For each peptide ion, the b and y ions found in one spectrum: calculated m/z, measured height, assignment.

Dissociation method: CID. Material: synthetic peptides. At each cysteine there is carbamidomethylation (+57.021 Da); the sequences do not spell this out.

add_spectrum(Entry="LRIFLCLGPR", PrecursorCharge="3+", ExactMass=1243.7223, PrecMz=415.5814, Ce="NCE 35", mass_to_charge=[973.565, 916.544, 862.460, 803.460, 715.392, 643.429, 602.308, 566.326, 535.813, 530.345, 488.276, 487.286, 458.775, 442.277, 431.734, 402.233, 383.277, 358.200, 329.193, 322.218, 301.658, 272.172, 270.192, 265.676, 221.642, 192.142, 175.119, 165.100], i=[1, 1, 1, 13, 1, 9, 20, 17, 2, 14, 13, 14, 46, 63, 1, 100, 6, 14, 80, 19, 26, 14, 3, 3, 9, 1, 13, 1], label=["b8", "b7", "y7", "b6", "y6", "b5", "y5", "y9++", "b9++", "b4", "y8++", "b8++", "b7++", "y4", "y7++", "b6++", "b3", "y6++", "y3", "b5++", "y5++", "y2", "b2", "b4++", "y4++", "b3++", "y1", "y3++"])

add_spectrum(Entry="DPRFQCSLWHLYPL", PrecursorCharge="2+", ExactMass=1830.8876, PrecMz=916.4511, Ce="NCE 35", mass_to_charge=[1716.868, 1619.815, 1603.747, 1463.714, 1440.684, 1327.600, 1316.646, 1190.541, 1188.587, 1028.556, 1004.462, 941.524, 891.378, 858.938, 850.904, 828.440, 810.411, 804.346, 802.377, 732.361, 720.846, 664.304, 658.826, 644.315, 642.361, 595.774, 594.797, 516.257, 505.302, 471.266, 446.193, 392.218], i=[1, 1, 1, 1, 1, 1, 1, 1, 1, 1, 1, 1, 1, 100, 8, 3, 1, 1, 15, 1, 3, 2, 1, 1, 2, 1, 1, 1, 1, 1, 1, 1], label=["y13", "y12", "b12", "y11", "b11", "b10", "y10", "b9", "y9", "y8", "b8", "y7", "b7", "y13++", "b13++", "y6", "y12++", "b6", "b12++", "y11++", "b11++", "b10++", "y10++", "b5", "y5", "b9++", "y9++", "b4", "y4", "y7++", "b7++", "y3"])

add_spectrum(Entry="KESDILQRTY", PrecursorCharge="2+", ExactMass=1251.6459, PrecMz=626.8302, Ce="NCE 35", mass_to_charge=[1124.558, 995.516, 970.532, 908.484, 814.430, 793.457, 686.372, 680.373, 573.288, 567.289, 536.293, 498.261, 485.769, 460.204, 439.230, 397.232, 345.177, 283.129, 258.145, 182.081], i=[80, 100, 6, 20, 13, 77, 14, 64, 16, 51, 40, 1, 25, 39, 25, 1, 4, 4, 14, 1], label=["y9", "y8", "b8", "y7", "b7", "y6", "b6", "y5", "b5", "y4", "b9++", "y8++", "b8++", "b4", "y3", "y6++", "b3", "y2", "b2", "y1"])

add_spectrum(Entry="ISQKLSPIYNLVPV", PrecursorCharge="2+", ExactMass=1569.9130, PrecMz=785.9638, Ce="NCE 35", mass_to_charge=[1457.836, 1370.804, 1356.789, 1257.720, 1242.746, 1144.636, 1114.651, 1030.593, 1001.567, 914.535, 867.530, 817.482, 754.446, 729.422, 727.424, 704.398, 685.906, 678.898, 657.393, 629.364, 572.822, 570.361, 541.334, 457.277, 434.269, 427.292, 329.182, 314.207], i=[1, 1, 100, 5, 1, 1, 1, 4, 1, 5, 4, 1, 1, 1, 2, 1, 1, 47, 11, 22, 5, 4, 1, 1, 1, 1, 1, 2], label=["y13", "y12", "b12", "b11", "y11", "b10", "y10", "b9", "y9", "y8", "b8", "y7", "b7", "y13++", "b13++", "y6", "y12++", "b12++", "b6", "b11++", "b10++", "b5", "y5", "b4", "b8++", "y4", "b3", "y3"])

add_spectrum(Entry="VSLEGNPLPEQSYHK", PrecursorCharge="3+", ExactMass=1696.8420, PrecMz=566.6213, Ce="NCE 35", mass_to_charge=[1414.685, 1269.622, 1212.601, 1098.558, 1036.531, 1001.505, 888.421, 810.436, 799.894, 791.368, 776.376, 756.378, 699.836, 697.352, 662.326, 635.315, 606.804, 600.299, 549.783, 534.267, 501.256, 486.256, 447.235, 444.714, 429.234, 331.666, 300.192, 284.172, 224.121, 187.108], i=[1, 1, 1, 1, 1, 1, 21, 2, 40, 6, 1, 100, 42, 5, 1, 37, 4, 6, 5, 5, 1, 1, 1, 6, 3, 1, 1, 1, 1, 5], label=["b13", "y11", "y10", "y9", "b10", "y8", "y7", "b8", "y14++", "y6", "b14++", "y13++", "y12++", "b7", "y5", "y11++", "y10++", "b6", "y9++", "y4", "y8++", "b5", "y3", "y7++", "b4", "y5++", "b3", "y2", "y3++", "b2"])

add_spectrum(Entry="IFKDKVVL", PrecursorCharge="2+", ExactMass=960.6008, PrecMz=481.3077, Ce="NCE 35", mass_to_charge=[848.524, 830.513, 731.445, 701.456, 632.377, 573.361, 504.282, 458.334, 424.766, 415.760, 389.255, 366.226, 351.231, 330.239, 261.160, 252.644, 231.170], i=[6, 16, 17, 43, 3, 11, 3, 11, 29, 100, 1, 23, 12, 1, 14, 1, 7], label=["y7", "b7", "b6", "y6", "b5", "y5", "b4", "y4", "y7++", "b7++", "b3", "b6++", "y6++", "y3", "b2", "b4++", "y2"])

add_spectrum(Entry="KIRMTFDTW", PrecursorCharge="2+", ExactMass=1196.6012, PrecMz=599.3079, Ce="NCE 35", mass_to_charge=[1069.514, 993.519, 956.429, 892.471, 800.328, 777.444, 669.288, 630.376, 568.240, 535.260, 529.328, 497.263, 446.739, 421.172, 398.287, 389.226, 306.145, 242.186, 205.097], i=[5, 46, 6, 41, 2, 9, 2, 5, 13, 3, 3, 100, 17, 3, 14, 2, 20, 1, 27], label=["y8", "b8", "y7", "b7", "y6", "b6", "y5", "b5", "y4", "y8++", "b4", "b8++", "b7++", "y3", "b3", "b6++", "y2", "b2", "y1"])

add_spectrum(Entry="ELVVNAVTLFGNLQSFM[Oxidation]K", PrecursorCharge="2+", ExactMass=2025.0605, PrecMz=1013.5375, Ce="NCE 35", mass_to_charge=[1897.025, 1879.962, 1783.941, 1732.927, 1684.873, 1585.858, 1585.804, 1498.826, 1471.761, 1400.724, 1370.768, 1301.656, 1257.684, 1200.608, 1143.641, 1087.524, 1086.619, 949.016, 940.456, 939.551, 883.434, 842.940, 826.467, 793.406, 769.391, 736.384, 725.419, 700.866, 656.307, 651.332, 626.351, 555.314, 544.266, 528.249, 441.271, 441.217, 342.202, 294.148], i=[1, 1, 1, 2, 1, 11, 11, 17, 6, 16, 13, 51, 4, 22, 6, 100, 20, 1, 92, 16, 21, 3, 8, 2, 9, 1, 10, 1, 13, 1, 10, 1, 1, 34, 8, 8, 2, 2], label=["y17", "b17", "y16", "b16", "y15", "b15", "y14", "b14", "y13", "y12", "b13", "y11", "b12", "y10", "b11", "y9", "b10", "y17++", "y8", "b9", "y7", "y15++", "b8", "y14++", "y6", "y13++", "b7", "y12++", "y5", "y11++", "b6", "b5", "y9++", "y4", "b4", "y3", "b3", "y2"])

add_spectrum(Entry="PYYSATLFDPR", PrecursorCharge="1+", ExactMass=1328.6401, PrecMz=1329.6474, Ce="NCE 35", mass_to_charge=[1232.595, 1155.536, 1069.531, 1058.483, 943.456, 906.468, 819.436, 796.388, 748.399, 683.304, 647.351, 582.256, 424.187], i=[10, 1, 2, 100, 11, 1, 1, 10, 2, 7, 6, 4, 1], label=["y10", "b10", "y9", "b9", "b8", "y8", "y7", "b7", "y6", "b6", "y5", "b5", "b3"])

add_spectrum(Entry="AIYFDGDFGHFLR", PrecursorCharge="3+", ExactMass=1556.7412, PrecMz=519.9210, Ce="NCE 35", mass_to_charge=[1063.496, 986.425, 948.469, 929.404, 891.447, 782.336, 776.420, 743.859, 692.322, 687.317, 667.309, 635.780, 629.352, 610.287, 605.786, 572.330, 562.246, 532.251, 495.260, 474.738, 446.227, 435.271, 388.714, 348.192, 315.180, 288.203, 286.669, 185.128, 175.119], i=[1, 1, 1, 1, 1, 1, 1, 1, 1, 100, 1, 1, 1, 1, 7, 1, 1, 4, 1, 2, 1, 1, 1, 2, 1, 1, 1, 5, 1], label=["y9", "b9", "y8", "b8", "y7", "b7", "y6", "y12++", "b12++", "y11++", "b6", "b11++", "y5", "b5", "y10++", "y4", "b10++", "y9++", "b4", "y8++", "y7++", "y3", "y6++", "b3", "y5++", "y2", "y4++", "b2", "y1"])

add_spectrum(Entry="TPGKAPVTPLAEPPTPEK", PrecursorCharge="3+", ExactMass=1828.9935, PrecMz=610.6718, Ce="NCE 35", mass_to_charge=[1179.626, 1162.647, 1078.578, 1033.604, 981.525, 962.567, 868.441, 864.980, 842.451, 797.404, 787.943, 777.930, 752.430, 729.404, 688.377, 678.880, 668.361, 651.382, 639.851, 630.353, 590.316, 581.827, 571.309, 552.314, 539.793, 517.306, 491.266, 481.787, 474.256, 455.261, 434.724, 425.245, 399.206, 384.224, 376.719, 373.208, 334.684, 326.195, 286.158, 276.155, 228.134, 199.108], i=[1, 2, 5, 2, 3, 2, 18, 1, 4, 23, 1, 2, 40, 14, 1, 1, 60, 7, 1, 2, 6, 59, 3, 1, 100, 29, 1, 26, 2, 2, 1, 3, 1, 2, 6, 9, 10, 1, 1, 1, 1, 1], label=["y11", "b12", "y10", "b11", "y9", "b10", "y8", "y17++", "b17++", "y7", "y15++", "b16++", "b8", "b15++", "y13++", "b14++", "y6", "b7", "y12++", "b13++", "y11++", "b12++", "y5", "b6", "y10++", "b11++", "y9++", "b10++", "y4", "b5", "y8++", "b9++", "y7++", "b4", "b8++", "y3", "y6++", "b7++", "y5++", "y2", "b5++", "b2"])

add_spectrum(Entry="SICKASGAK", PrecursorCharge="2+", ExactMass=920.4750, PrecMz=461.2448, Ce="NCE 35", mass_to_charge=[834.450, 775.377, 721.366, 704.340, 561.336, 560.286, 489.249, 433.241, 417.729, 388.192, 362.203, 361.187, 361.154, 352.673, 324.163, 281.171, 275.171, 245.128, 218.150, 217.124, 201.123, 147.113], i=[1, 43, 36, 2, 100, 6, 7, 83, 33, 9, 19, 72, 72, 3, 2, 1, 69, 14, 4, 7, 29, 18], label=["y8", "b8", "y7", "b7", "y6", "b5", "b4", "y5", "y8++", "b8++", "y4", "y7++", "b3", "b7++", "b6++", "y6++", "y3", "b4++", "y2", "y5++", "b2", "y1"])